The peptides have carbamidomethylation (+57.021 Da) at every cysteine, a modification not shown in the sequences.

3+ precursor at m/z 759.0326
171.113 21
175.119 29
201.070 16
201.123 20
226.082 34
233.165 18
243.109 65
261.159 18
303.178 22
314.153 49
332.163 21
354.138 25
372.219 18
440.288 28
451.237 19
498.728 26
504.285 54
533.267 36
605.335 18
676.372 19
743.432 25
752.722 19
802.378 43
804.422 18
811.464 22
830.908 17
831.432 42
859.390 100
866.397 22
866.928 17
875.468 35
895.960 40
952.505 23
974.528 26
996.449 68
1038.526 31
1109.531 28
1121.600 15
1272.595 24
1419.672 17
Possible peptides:
1. AVNQMAGALFYLHGPGDTEQR (prob. 99%)
PTMs: none; Calculated monoisotopic mass: 2274.0852 Da; Intensity explained: 33%; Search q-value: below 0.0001; From protein: Uncharacterized protein (DPMN_007433, A0A9D4MVU8); Position in protein: 77-97; Taxon: Dreissena polymorpha; Measured neutral mass: 2274.076 Da
Peak assignments:
171.113 21 b2
175.119 29 y1
201.070 16 ?
201.123 20 ?
226.082 34 ?
233.165 18 ?
243.109 65 ?
261.159 18 ?
303.178 22 y2
314.153 49 ?
332.163 21 ?
354.138 25 ?
372.219 18 ?
440.288 28 ?
451.237 19 ?
498.728 26 y9 2+
504.285 54 ?
533.267 36 y4
605.335 18 ?
676.372 19 ?
743.432 25 ?
752.722 19 ?
802.378 43 ?
804.422 18 ?
811.464 22 ?
830.908 17 y15 2+
831.432 42 ?
859.390 100 y8
866.397 22 ?
866.928 17 ?
875.468 35 ?
895.960 40 ?
952.505 23 ?
974.528 26 ?
996.449 68 y9
1038.526 31 ?
1109.531 28 y10
1121.600 15 ?
1272.595 24 y11
1419.672 17 y12

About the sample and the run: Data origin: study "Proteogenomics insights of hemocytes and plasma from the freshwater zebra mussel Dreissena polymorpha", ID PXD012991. Source species: Dreissena polymorpha. The protease here was trypsin. Acquisition instrument: Q Exactive.